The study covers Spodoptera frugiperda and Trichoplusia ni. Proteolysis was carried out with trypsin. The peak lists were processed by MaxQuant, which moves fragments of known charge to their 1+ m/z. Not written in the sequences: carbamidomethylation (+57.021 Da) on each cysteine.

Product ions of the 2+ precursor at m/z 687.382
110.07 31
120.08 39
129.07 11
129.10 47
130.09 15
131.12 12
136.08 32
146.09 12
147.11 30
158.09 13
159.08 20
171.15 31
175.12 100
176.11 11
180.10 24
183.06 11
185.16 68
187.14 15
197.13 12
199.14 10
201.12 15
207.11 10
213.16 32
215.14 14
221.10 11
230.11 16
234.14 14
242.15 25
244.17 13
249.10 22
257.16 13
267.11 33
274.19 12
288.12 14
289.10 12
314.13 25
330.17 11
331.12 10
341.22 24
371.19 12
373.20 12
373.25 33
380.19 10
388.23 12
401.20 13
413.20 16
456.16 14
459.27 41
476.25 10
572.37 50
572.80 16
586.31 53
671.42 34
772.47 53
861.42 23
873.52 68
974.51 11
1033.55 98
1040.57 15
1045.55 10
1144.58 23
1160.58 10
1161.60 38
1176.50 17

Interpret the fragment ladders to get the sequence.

The precursor has m/z 687.382 and charge 2+, which gives a neutral mass of 1372.749 Da.

Starting from water plus a proton (19.018), the y series reads from the C-terminus:
y1 175.12: +156.10 = R
y2 274.19: +99.07 = V
y3 388.23: +114.04 = N
y4 459.27: +71.04 = A
y6 671.42: +212.15 = a mass that would fit L/I + V
y7 772.47: +101.05 = T
y8 873.52: +101.05 = T
y9 1033.55: +160.03 = C(+57.02)
y10 1161.60: +128.05 = Q
Final y -> MH+: 212.16 = a mass that would fit L/I + V

From a start of one proton (1.007), the b ions read from the N-terminal end:
b2 213.16: +212.15 = a mass that would fit L/I + V
b3 341.22: +128.06 = Q

From these steps alone: [212.15 Da]QCTT[212.15 Da]ANVR.

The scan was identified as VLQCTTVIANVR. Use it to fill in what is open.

VL weighs 212.152, for the gap of 212.15.
VI weighs 212.152, for the gap of 212.15.
Calculated mass 1372.750 Da; observed 1372.749 Da.

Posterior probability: 99%
Annotated peaks: y1-NH3 = 158.09, y1 = 175.12, a2 = 185.16, int(TV) = 201.12, b2 = 213.16, int(LQ) = 242.15, y2-NH3 = 257.16, y2 = 274.19, int(QC) = 289.10, b3 = 341.22, y3 = 388.23, y4 = 459.27, y6 = 671.42, y7 = 772.47, y8 = 873.52, y9 = 1033.55, y10-NH3 = 1144.58, y10 = 1161.60